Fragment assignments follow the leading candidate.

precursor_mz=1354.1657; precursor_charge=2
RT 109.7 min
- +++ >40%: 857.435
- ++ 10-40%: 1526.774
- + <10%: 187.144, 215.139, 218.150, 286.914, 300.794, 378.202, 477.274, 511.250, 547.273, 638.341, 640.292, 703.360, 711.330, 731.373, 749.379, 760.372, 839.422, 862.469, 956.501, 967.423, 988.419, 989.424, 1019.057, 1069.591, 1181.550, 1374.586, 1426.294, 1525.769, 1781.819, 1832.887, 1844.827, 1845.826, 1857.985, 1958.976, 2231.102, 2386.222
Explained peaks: a2 (187.144); b2 (215.139); y2 (218.150); b3 (378.202); b4 (477.274); int(PGGVAE) (511.250); y5 (547.273); y7 (703.360); b7-H2O (731.373); b7 (749.379); y8 (760.372); y9-H2O (839.422); y9 (857.435); b8 (862.469); y10 (956.501); y11 (1069.591); b11 (1181.550); y16 (1526.774); b18-H2O (1832.887)
Putative IDs:
  TIYVSGQIGM[Oxidation]DPSSGQ[Deamidated]LVPGGVAEEAK (0.80)
  TIYVSGQIGM[Oxidation]DPSSGQLVPGGVAEEAK as its M+1 isotope (0.10)
Either deamidation, or the instrument picked a heavier isotope.

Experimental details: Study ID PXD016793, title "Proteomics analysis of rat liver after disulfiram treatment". Organism(s): Rattus norvegicus. The sample: strain: Sprague-Dawley; material: liver; treatment: none (standard diet alone); dose: 0 mg/kg body weight; medium: standard diet; time: 12 weeks. The protease used was trypsin. Instrument: Q Exactive; fragmentation: HCD.